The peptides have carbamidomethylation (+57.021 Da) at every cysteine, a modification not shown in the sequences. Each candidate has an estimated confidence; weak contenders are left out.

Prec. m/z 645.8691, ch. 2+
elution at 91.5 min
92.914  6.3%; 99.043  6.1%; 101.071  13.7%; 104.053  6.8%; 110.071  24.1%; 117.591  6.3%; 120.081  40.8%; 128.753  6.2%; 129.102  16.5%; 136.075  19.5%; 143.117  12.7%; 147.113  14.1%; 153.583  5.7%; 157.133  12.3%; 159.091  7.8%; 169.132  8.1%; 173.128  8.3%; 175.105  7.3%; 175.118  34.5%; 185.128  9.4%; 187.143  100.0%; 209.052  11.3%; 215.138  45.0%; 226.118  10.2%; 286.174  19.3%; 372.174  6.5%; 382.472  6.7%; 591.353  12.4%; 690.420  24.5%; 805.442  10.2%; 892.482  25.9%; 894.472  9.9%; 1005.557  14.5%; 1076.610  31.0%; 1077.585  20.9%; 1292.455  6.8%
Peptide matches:
#1 TIALSDVVAVFR - 0.99
Chemical formula: C59H99N15O17; Mass error: -8.3 ppm; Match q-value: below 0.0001; Protein match: Uncharacterized protein (NITMOv2_2063, A0A0K2GC07); Precursor neutral mass: 1289.724 Da; Stretches of unproven order: T1-I2, V8-F11
Peak annotations:
ion	m/z
a2	187.143
b2	215.138
immonium F	120.081
y1	175.118
y10	1076.610
y8	892.482
y6	690.420
b3	286.174
y9	1005.557
y5	591.353
int(IA-CO)	157.133
y7	805.442
int(IA)	185.128

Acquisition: Origin (species): Nitrospira moscoviensis. The sample: run type: fraction series; strain: M-1; genome: NZ_CP011801.1; material: cells; medium: NOB mineral salts medium with nitrite; setting: membrane bioreactor, steady state; extract: soluble protein fraction, high pH reversed-phase fractionated; fraction: high pH fraction 8. Enzymatic digestion was performed using trypsin. Measurements were performed with Q Exactive as the instrument.